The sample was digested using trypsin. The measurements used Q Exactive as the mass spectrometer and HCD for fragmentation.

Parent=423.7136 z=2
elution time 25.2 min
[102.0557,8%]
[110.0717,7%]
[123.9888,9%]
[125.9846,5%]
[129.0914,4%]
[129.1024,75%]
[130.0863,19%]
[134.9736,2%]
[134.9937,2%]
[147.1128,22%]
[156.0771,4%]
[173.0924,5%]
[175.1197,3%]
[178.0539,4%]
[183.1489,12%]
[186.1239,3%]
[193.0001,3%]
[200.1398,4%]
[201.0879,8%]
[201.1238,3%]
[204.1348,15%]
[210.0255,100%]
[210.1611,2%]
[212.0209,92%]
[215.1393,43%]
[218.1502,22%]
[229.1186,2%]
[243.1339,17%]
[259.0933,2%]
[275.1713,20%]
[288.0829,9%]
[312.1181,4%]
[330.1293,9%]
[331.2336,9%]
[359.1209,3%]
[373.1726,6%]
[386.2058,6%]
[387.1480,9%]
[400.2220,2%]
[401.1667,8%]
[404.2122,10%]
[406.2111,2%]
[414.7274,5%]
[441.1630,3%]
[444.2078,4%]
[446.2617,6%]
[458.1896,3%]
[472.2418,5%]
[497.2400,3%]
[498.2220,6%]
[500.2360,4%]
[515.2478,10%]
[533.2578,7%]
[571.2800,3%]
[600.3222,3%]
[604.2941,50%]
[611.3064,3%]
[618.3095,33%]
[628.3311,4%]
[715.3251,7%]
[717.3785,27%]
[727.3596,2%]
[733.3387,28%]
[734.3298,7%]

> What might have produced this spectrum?
#1 LEAEEAGK, 0.99

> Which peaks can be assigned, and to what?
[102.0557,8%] [imm. E]
[110.0717,7%] [?]
[123.9888,9%] [?]
[125.9846,5%] [?]
[129.0914,4%] [?]
[129.1024,75%] [y1-H2O]
[130.0863,19%] [y1-NH3]
[134.9736,2%] [?]
[134.9937,2%] [?]
[147.1128,22%] [y1]
[156.0771,4%] [?]
[173.0924,5%] [?]
[175.1197,3%] [?]
[178.0539,4%] [?]
[183.1489,12%] [?]
[186.1239,3%] [y2-H2O]
[193.0001,3%] [?]
[200.1398,4%] [?]
[201.0879,8%] [?]
[201.1238,3%] [?]
[204.1348,15%] [y2]
[210.0255,100%] [?]
[210.1611,2%] [?]
[212.0209,92%] [?]
[215.1393,43%] [a2]
[218.1502,22%] [?]
[229.1186,2%] [?]
[243.1339,17%] [b2]
[259.0933,2%] [?]
[275.1713,20%] [y3]
[288.0829,9%] [?]
[312.1181,4%] [int EAE-H2O]
[330.1293,9%] [int EAE]
[331.2336,9%] [?]
[359.1209,3%] [?]
[373.1726,6%] [?]
[386.2058,6%] [y4-H2O]
[387.1480,9%] [int EEAG]
[400.2220,2%] [?]
[401.1667,8%] [int AEEA]
[404.2122,10%] [y4]
[406.2111,2%] [?]
[414.7274,5%] [?]
[441.1630,3%] [?]
[444.2078,4%] [?]
[446.2617,6%] [?]
[458.1896,3%] [?]
[472.2418,5%] [?]
[497.2400,3%] [?]
[498.2220,6%] [?]
[500.2360,4%] [?]
[515.2478,10%] [y5-H2O]
[533.2578,7%] [y5]
[571.2800,3%] [?]
[600.3222,3%] [?]
[604.2941,50%] [y6]
[611.3064,3%] [?]
[618.3095,33%] [?]
[628.3311,4%] [?]
[715.3251,7%] [y7-H2O]
[717.3785,27%] [?]
[727.3596,2%] [?]
[733.3387,28%] [y7]
[734.3298,7%] [?]
Probable second peptide in the scan: KVGDDIAK [z=2] - 218.1502 is y2 | 331.2336 is y3 | 400.2220 is b4 | 446.2617 is y4 | 618.3095 is y6 | 628.3311 is b6 | 717.3785 is y7